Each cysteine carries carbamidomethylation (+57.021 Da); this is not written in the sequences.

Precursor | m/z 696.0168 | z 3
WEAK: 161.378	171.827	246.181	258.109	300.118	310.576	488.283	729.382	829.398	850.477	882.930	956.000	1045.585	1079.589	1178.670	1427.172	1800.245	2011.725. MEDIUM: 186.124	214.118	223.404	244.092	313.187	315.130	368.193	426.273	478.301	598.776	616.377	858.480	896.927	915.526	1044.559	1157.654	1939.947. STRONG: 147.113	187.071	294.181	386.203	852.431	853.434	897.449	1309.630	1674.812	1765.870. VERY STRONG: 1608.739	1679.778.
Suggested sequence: RQREEYGYNLPSDALFK
ID confidence: strong, 90%
Other contenders: none
Calculated monoisotopic mass: 2085.0280 Da
Error: +0.3 ppm
Explained intensity: 44%
Bonds covered: 6 of 16
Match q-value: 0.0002
From protein: Archaeal coiled-coil protein (NVIE_005430, A0A060HNF6)
Order not fixed by the main ion series: R1-N9, P11-D13
Fragment assignments: b13 = 1608.739 | b14 = 1679.778 | y2 = 294.181 | y1 = 147.113 | b10 = 1309.630 | int DA = 187.071 | b15++ = 896.927 | y4 = 478.301 | b9++ = 598.776 | int PSD = 300.118

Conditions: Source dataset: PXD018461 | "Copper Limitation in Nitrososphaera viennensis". The sample derives from Nitrososphaera viennensis EN76. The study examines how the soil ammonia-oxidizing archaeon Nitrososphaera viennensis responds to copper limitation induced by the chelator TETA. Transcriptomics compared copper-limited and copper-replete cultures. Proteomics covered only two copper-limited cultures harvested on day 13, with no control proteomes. Recorded for this sample: strain: EN76; material: cells; treatment: copper limitation (TETA chelator); time: 13 days; extract: TRIzol protein extract. Cleaved with trypsin. Note that the instrument was Q Exactive Plus. Processing: isotope clusters collapsed and converted to charge 1; other peaks left as measured.